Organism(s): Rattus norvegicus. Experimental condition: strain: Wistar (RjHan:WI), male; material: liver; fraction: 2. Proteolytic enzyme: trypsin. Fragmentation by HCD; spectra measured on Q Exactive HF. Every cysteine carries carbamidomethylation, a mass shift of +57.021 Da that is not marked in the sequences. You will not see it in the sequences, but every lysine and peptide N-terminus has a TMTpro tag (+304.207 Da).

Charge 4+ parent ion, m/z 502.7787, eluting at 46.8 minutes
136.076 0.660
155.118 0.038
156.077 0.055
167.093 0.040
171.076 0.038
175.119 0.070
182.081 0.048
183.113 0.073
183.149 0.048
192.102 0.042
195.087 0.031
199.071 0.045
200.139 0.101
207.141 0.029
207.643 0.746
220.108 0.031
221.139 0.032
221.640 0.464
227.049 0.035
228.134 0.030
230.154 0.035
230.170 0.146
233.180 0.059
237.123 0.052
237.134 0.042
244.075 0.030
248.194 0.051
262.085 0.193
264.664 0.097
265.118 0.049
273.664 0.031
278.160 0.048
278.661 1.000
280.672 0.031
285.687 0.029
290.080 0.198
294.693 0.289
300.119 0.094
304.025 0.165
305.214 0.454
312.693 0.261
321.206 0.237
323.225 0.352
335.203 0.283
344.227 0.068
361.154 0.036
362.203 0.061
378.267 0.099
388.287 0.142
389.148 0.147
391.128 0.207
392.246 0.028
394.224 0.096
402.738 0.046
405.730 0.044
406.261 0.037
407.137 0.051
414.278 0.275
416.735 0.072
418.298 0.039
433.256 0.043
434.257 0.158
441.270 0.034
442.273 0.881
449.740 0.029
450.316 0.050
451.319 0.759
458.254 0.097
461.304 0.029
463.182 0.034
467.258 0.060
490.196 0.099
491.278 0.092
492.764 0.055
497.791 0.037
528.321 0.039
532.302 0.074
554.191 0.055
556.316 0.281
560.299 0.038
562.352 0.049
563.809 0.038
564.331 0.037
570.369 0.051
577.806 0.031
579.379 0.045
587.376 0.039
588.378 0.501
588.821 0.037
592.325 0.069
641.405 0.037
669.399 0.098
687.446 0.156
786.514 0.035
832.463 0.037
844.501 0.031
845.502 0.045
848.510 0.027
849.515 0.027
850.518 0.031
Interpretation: HNLYTCEVVHK, confident
Monoisotopic mass: 2007.0857 Da; Matched intensity: 62%; Bonds covered: 9 of 10; Residues whose order the peaks leave open: C6-E7
Assigned peaks: 278.661 = b2++ | 442.273 = b1 | 451.319 = y1 | 136.076 = imm. Y | 588.378 = y2 | 221.640 = b1++ | 305.214 = intact tag | 294.693 = y2++ | 335.203 = b3++ | 556.316 = b2 | 414.278 = a1 | 391.128 = int TCE | 290.080 = int CE | 262.085 = int TC | 687.446 = y3 | 389.148 = int CEV | 200.139 = int NL-CO | 490.196 = int TCEV | 669.399 = b3 | 458.254 = b5-H2O++ | 416.735 = b4++ | 344.227 = y3++ | 467.258 = b5++ | 554.191 = int YTCE | 237.123 = int YT-CO | 570.369 = y2-H2O | 265.118 = int YT | 237.134 = int VH | 528.321 = a2 | 588.821 = y7++ | 832.463 = b4 | 641.405 = a3 | 786.514 = y4 | 228.134 = int NL | 244.075 = int TC-H2O